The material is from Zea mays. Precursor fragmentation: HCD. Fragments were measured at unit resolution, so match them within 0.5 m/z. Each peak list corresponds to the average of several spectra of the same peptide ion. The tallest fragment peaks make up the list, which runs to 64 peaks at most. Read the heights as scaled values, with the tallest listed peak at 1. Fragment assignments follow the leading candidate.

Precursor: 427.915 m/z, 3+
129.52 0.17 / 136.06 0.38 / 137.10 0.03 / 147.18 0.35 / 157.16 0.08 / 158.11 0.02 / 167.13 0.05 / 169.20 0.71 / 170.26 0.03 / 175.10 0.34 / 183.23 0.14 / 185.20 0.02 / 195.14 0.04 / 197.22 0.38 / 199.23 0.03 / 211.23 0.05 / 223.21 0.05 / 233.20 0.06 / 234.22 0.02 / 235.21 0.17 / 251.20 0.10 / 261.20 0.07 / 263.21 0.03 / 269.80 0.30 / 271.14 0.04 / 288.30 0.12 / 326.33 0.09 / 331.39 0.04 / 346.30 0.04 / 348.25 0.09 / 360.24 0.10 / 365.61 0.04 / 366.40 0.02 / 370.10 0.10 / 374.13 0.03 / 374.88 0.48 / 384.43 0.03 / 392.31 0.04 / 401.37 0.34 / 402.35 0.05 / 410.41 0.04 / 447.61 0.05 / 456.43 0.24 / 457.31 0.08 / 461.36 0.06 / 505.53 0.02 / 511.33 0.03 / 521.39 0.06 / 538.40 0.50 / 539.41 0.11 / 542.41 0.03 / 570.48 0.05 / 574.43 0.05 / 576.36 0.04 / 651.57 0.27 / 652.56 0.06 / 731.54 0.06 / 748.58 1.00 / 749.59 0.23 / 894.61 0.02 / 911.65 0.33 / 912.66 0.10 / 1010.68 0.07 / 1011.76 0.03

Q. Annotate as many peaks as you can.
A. 288.30 = y_2; 401.37 = y_3; 538.40 = y_4; 269.80 = y_4++; 651.57 = y_5; 326.33 = y_5++; 748.58 = y_6; 374.88 = y_6++; 911.65 = y_7; 456.43 = y_7++; 1010.68 = y_8; 370.10 = y_9+++; 384.43 = y_3-NH3; 521.39 = y_4-NH3; 731.54 = y_6-NH3; 894.61 = y_7-NH3; 147.18 = a_2; 175.10 = b_2 or y_1; 136.06 = Y immonium; 402.35 = y_3 M+1; 539.41 = y_4 M+1; 652.56 = y_5 M+1; 749.59 = y_6 M+1; 912.66 = y_7 M+1; 1011.76 = y_8 M+1

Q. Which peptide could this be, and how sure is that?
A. {"SSPVYPLHLLR": "99%"}

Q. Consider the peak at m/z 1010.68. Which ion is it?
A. m/z 1010.68: y_8, the last 8 residues (VYPLHLLR), charge 1+.